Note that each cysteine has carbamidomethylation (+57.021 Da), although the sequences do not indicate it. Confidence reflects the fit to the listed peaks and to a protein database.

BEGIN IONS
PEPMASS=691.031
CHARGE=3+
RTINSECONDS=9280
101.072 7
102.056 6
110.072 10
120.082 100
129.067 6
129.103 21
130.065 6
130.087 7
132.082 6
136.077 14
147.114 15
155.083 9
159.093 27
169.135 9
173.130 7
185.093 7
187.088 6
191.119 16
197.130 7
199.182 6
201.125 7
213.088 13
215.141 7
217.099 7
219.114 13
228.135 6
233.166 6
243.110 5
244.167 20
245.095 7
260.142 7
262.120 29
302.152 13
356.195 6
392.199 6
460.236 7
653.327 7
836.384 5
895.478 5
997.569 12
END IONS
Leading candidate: FNLPGFWPDPSTLNQIPK
P(correct): 0.60
Observed mass: 2070.071 Da
What each peak is: {"imm Q": 101.07, "imm F": 120.08, "y(1)-18": 129.10, "y(1)-17": 130.09, "y(1)": 147.11, "int PG": 155.08, "imm W": 159.09, "int PS": 185.09, "int TL-18": 197.13, "int PD": 213.09, "int TL": 215.14, "int NL": 228.14, "int NQ": 243.11, "y(2)": 244.17, "b(2)-17": 245.10, "b(2)": 262.12, "int PGF": 302.15, "int LNQ": 356.20, "y(9)": 997.57}

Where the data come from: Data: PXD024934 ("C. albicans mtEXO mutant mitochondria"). The material is from Candida albicans. Digestion of the proteins employed trypsin. The instrument in this experiment was LTQ Orbitrap Elite; ions were fragmented by HCD.